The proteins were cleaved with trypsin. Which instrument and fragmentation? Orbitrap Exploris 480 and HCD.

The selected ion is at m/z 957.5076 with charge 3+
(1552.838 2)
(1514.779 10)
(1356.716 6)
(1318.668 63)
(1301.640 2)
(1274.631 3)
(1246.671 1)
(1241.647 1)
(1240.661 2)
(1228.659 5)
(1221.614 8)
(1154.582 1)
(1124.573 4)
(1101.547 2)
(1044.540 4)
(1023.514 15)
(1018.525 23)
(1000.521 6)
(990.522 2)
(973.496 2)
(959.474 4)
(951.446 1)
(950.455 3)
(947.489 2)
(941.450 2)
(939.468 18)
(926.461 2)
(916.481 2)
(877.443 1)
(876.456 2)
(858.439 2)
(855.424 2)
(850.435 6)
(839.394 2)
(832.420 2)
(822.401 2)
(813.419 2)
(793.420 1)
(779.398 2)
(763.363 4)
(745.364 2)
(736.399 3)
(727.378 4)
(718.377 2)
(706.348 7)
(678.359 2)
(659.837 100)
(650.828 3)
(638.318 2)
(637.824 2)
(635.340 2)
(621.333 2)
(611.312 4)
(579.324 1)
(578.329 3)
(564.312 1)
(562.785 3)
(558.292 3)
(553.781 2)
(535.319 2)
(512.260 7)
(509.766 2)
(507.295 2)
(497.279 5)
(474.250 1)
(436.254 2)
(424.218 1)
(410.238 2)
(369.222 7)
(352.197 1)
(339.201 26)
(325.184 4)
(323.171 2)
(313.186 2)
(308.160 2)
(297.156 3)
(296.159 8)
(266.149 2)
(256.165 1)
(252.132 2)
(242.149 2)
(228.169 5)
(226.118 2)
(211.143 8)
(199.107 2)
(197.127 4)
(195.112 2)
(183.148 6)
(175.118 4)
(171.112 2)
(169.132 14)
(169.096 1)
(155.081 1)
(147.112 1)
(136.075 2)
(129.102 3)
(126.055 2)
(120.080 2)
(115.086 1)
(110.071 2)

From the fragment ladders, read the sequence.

The neutral mass is 2869.501 Da for the 3+ precursor at m/z 957.5076.

y ions, from the C-terminus, starting at water plus a proton (19.018):
y1 175.118: +156.100 = R
y3 369.222: +194.104 = tentatively P + P
y4 497.279: +128.057 = Q
y6 727.378: +230.099 = a gap consistent with E + T, or M + V
y7 855.424: +128.046 = Q
y8 926.461: +71.037 = A
y9 1023.514: +97.053 = P
y10 1124.573: +101.059 = T
y11 1221.614: +97.041 = P
y12 1318.668: +97.054 = P
y14 1514.779: +196.111 = a gap consistent with P + V
Last y -> MH+ (whole peptide): 1355.73 = residues left unassigned

The b series goes from the N-terminus, and its starting value is a proton (1.007):
b? 256.165: +255.158 = a gap consistent with R + V
b? 313.186: +57.021 = G
b? 410.238: +97.052 = P
b? 507.295: +97.057 = P
b? 578.329: +71.034 = A
b? 635.340: +57.011 = G
b? 736.399: +101.059 = T
b? 793.420: +57.021 = G
b? 850.435: +57.015 = G
b? 947.489: +97.054 = P
b? 1018.525: +71.036 = A
b? 1228.659: +210.134 = a gap consistent with L/I + P
b? 1356.716: +128.057 = Q
b? 1552.838: +196.122 = a gap consistent with P + V

Putting the steps together: <gap 255.158>GPPAGTGGPA<gap 210.134>Q<gap 196.122>PPTPAQ<gap 230.099>Q<gap 194.104>R. This is not a full sequence.

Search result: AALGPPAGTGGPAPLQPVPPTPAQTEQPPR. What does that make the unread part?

- AAL: calculated 255.158, observed 255.158
- PL: calculated 210.137, observed 210.134
- PV: calculated 196.121, observed 196.122
- TE: calculated 230.090, observed 230.099
- PP: calculated 194.106, observed 194.104
Peptide mass: 2869.509 Da (calculated).

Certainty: confident, 99%
Fragment matches: 115.086 (a2), 155.081 (internal GP), 169.096 (internal PA), 169.132 (internal PV-CO), 171.112 (internal LG), 175.118 (y1), 183.148 (internal PL-CO), 195.112 (internal PP), 197.127 (internal PV), 199.107 (internal PT), 211.143 (internal PL), 226.118 (internal QP), 228.169 (a3), 242.149 (internal LQ), 252.132 (internal GPP), 256.165 (b3), 266.149 (internal PPA), 296.159 (internal PPT), 297.156 (internal PAQ), 313.186 (b4), 323.171 (internal QPP), 325.184 (internal QPV), 339.201 (internal PLQ), 352.197 (y3-NH3), 369.222 (y3), 410.238 (b5), 424.218 (internal PPAGT), 436.254 (internal PLQP), 497.279 (y4), 507.295 (b6), 512.260 (y9^2), 535.319 (internal PLQPV), 553.781 (y10-H2O^2), 562.785 (y10^2), 578.329 (b7), 611.312 (y11^2), 635.340 (b8), 650.828 (y12-H2O^2), 659.837 (y12^2), 718.377 (b9-H2O), 727.378 (y6), 736.399 (b9), 793.420 (b10), 813.419 (y15-NH3^2), 832.420 (b11-H2O), 850.435 (b11), 855.424 (y7), 926.461 (y8), 947.489 (b12), 1000.521 (b13-H2O), 1018.525 (b13), 1023.514 (y9), 1124.573 (y10), 1221.614 (y11), 1228.659 (b15), 1301.640 (y12-NH3), 1318.668 (y12), 1356.716 (b16), 1514.779 (y14), 1552.838 (b18)